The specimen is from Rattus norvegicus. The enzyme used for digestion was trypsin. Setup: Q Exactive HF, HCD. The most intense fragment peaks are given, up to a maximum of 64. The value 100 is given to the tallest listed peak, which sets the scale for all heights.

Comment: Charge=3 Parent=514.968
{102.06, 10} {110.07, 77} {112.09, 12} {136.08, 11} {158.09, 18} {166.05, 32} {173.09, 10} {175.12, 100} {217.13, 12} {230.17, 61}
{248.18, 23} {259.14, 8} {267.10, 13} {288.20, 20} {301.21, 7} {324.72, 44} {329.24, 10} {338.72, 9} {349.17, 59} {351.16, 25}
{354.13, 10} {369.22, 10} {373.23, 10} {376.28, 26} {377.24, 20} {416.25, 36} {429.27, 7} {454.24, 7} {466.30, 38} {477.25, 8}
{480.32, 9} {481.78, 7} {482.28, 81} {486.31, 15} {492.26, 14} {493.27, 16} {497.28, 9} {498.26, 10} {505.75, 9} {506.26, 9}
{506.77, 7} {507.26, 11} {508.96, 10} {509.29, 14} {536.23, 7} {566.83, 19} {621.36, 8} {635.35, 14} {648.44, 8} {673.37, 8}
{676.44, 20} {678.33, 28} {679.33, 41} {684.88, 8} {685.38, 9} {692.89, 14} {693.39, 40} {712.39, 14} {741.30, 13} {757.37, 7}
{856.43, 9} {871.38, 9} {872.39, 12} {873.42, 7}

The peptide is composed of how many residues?
Residues: 9.

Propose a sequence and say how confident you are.
(+229.16)-K(+229.16)EDMAVHVR
Probability: 90%

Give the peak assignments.
mz,ion
102.06,immonium E
110.07,immonium H
112.09,immonium R-NH3
158.09,y1-NH3
175.12,y1
230.17,whole tag
416.25,b3(2+)
508.96,precursor-H2O(3+)
509.29,precursor-NH3(3+)
566.83,b6(2+)
635.35,b7(2+)
712.39,y6

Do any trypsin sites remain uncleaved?
The sequence shows 1: after K1.

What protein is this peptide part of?
E3 ubiquitin-protein ligase HUWE1 (Huwe1, P51593), residues 4094 to 4102 (shared; other genes: 1).